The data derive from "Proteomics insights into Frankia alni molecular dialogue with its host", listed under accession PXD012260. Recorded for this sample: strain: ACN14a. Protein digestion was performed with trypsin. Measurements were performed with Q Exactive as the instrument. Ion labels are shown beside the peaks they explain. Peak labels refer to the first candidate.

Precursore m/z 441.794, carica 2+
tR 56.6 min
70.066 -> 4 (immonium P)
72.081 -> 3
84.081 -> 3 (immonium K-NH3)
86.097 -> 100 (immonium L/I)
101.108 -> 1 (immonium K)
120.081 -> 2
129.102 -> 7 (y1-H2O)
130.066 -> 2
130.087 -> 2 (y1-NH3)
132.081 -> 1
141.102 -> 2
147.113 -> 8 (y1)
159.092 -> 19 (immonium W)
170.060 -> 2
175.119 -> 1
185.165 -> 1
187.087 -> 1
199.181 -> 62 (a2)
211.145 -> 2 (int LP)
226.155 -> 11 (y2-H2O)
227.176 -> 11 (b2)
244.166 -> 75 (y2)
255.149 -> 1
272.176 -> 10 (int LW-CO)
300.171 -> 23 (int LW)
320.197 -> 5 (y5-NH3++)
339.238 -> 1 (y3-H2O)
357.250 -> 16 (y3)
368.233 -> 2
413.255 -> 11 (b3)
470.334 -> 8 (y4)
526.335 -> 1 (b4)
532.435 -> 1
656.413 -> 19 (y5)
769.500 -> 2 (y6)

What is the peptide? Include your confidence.
- LLWLLPK 0.99

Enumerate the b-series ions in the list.
b2, b3 and b4.

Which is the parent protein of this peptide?
MutT/nudix family protein (FRAAL6863, Q0RAQ4), residues 32 to 38.

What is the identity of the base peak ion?
Assignment for m/z 86.097: immonium L/I, i.e. the immonium ion of leucine or isoleucine.